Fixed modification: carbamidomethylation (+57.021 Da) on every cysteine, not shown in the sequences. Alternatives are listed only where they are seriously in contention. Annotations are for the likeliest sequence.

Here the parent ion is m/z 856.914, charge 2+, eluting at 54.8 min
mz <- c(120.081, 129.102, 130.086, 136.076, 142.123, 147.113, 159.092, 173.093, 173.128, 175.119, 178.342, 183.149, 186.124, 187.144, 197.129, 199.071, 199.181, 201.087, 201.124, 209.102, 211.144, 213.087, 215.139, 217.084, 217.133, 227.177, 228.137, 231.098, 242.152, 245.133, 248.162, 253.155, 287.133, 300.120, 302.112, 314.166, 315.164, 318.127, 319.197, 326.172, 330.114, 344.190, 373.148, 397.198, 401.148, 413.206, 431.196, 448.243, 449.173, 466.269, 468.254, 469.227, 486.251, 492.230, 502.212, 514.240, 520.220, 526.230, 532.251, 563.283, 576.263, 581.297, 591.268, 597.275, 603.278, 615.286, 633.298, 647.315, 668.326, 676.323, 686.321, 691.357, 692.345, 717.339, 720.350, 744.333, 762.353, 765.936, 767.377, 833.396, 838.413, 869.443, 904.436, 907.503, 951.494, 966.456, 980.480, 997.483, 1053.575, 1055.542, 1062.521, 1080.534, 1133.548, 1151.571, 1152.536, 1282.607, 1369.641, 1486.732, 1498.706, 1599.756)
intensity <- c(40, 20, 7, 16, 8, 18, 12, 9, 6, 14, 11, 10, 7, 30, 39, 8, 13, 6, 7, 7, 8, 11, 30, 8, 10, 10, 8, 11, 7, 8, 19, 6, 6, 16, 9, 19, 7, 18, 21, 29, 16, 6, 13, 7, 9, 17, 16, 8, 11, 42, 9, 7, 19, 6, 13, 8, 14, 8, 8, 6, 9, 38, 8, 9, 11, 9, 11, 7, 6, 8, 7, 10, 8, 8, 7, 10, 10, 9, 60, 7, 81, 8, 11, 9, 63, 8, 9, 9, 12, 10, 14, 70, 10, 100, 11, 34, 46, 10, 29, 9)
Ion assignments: 120.081: immonium F, 129.102: y1-H2O, 130.086: y1-NH3, 147.113: y1, 159.092: immonium W, 173.093: internal AT, 187.144: a2, 197.129: b2-H2O, 199.071: internal ES-H2O, 201.087: internal AE, 213.087: internal TE-H2O, 215.139: b2, 217.084: internal ES, 231.098: internal TE, 248.162: y2, 302.112: internal WD, 319.197: y3, 326.172: b3-H2O, 413.206: b4-H2O, 449.173: internal TESM, 466.269: y4, 520.220: internal AWDF, 532.251: y9-NH3++, 563.283: y5-H2O, 581.297: y5, 615.286: b6-H2O, 633.298: b6, 676.323: y12-H2O++, 744.333: b7-H2O, 767.377: y6, 838.413: y7, 951.494: y8, 1062.521: y9-H2O, 1080.534: y9, 1133.548: y10-H2O, 1151.571: y10, 1282.607: y11, 1369.641: y12, 1498.706: y13, 1599.756: y14
First choice: LTESMAELAWDFATK (0.99)
Formula: C77H117N17O25S
Cleavages seen: 14 of 14
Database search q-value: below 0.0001
Order not shown by the fragments: none

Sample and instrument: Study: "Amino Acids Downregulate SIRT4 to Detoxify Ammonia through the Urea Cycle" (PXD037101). Sample source (organism): Mus musculus. The sample: material: liver; extract: carbamyl-lysine peptide immunoenrichment. The digestion used trypsin. Run on Orbitrap Fusion Lumos, fragmented with HCD.